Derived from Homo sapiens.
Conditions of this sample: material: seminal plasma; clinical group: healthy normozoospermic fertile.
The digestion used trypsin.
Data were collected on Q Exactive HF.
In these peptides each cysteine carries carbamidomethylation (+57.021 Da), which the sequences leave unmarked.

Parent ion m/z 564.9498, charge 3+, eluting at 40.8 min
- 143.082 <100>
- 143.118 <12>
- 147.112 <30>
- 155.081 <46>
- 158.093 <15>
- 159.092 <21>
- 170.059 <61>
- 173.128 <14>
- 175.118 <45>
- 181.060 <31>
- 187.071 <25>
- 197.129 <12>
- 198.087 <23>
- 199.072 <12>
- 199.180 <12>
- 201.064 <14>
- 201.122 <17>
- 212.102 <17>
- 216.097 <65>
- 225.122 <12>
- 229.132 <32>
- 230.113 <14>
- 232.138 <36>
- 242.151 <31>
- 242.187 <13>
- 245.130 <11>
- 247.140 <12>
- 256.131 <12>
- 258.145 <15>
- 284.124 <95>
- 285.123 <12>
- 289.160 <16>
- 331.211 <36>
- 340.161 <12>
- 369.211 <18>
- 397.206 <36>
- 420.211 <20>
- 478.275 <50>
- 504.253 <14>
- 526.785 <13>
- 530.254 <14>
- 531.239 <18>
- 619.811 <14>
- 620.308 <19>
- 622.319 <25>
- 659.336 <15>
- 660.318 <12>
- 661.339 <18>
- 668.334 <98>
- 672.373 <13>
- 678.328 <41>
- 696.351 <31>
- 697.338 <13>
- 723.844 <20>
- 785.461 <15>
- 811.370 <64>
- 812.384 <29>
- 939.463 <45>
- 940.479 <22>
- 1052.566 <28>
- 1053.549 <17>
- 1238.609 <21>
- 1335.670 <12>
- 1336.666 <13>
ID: AASQPGELKDW(diox)FVGR (confidence 0.90)
Modifications: dioxidation on W11; Molecular formula: C75H113N21O24; Monoisotopic mass: 1691.8267 Da; Error: +0.5 ppm; Share of listed intensity explained: 61%; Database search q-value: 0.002; Neutral mass: 1691.828 Da; Order not shown by the fragments: G6-E7
Interpreted peaks: y1 at 175.118, y2 at 232.138, y3 at 331.211, y4 at 478.275, y5 at 696.351, y6 at 811.370, y7 at 939.463, y8 at 1052.566, y8++ at 526.785, y10 at 1238.609, y10++ at 619.811, y11 at 1335.670, y11++ at 668.334, b2 at 143.082, b3 at 230.113, y1-NH3 at 158.093, y11-H2O++ at 659.336, y12-NH3++ at 723.844, b3-H2O at 212.102, b4-H2O at 340.161, internal-PG at 155.081, internal-GE at 187.071, internal-SQ-H2O at 198.087, internal-SQ at 216.097, internal-LK at 242.187, internal-PGE at 284.124, internal-PGEL at 397.206, immonium W at 159.092, y10++ isotope at 620.308, y11 isotope at 1336.666